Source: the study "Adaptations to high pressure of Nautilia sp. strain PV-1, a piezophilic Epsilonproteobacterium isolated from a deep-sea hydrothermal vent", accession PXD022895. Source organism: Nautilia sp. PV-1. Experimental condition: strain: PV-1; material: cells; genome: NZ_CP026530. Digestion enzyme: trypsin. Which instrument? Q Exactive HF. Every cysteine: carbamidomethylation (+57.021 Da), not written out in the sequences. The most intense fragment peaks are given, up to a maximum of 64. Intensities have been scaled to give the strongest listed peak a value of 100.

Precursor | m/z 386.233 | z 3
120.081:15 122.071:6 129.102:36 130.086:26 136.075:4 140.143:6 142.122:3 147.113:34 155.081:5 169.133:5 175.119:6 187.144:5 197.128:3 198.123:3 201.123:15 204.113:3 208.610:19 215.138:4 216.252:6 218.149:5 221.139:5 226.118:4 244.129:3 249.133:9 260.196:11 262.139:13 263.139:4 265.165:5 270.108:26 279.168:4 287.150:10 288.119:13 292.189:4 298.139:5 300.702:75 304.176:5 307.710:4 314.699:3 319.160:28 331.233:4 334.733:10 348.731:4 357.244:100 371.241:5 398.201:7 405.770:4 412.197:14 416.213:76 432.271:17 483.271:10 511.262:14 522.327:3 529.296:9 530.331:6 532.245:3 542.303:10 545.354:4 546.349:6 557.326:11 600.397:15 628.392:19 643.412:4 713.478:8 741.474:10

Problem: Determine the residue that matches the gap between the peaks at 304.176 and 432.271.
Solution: A difference of 128.095 is observed; it matches lysine (K), residue mass 128.095.

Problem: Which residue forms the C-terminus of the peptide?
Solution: It is lysine (K).

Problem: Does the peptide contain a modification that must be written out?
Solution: Modifications to report: none.

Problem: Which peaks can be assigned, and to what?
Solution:
ion	m/z
y4	416.213
y1-H2O	129.102
y1	147.113
y3	319.160
y1-NH3	130.086
internal PGD	270.108
b5	628.392
y4²⁺	208.610
b3	432.271
a5	600.397
imm F	120.081
y2	262.139
b2-NH3	287.150
b6	741.474
y5	529.296
a6	713.478
y4-H2O	398.201
b2	304.176
b4²⁺	265.165
b6²⁺	371.241
b5²⁺	314.699
y2-H2O	244.129

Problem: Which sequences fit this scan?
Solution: FRKPVLPGDK (confident)

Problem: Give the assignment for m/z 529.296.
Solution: m/z 529.296: y5, the last 5 residues (LPGDK), charge 1+.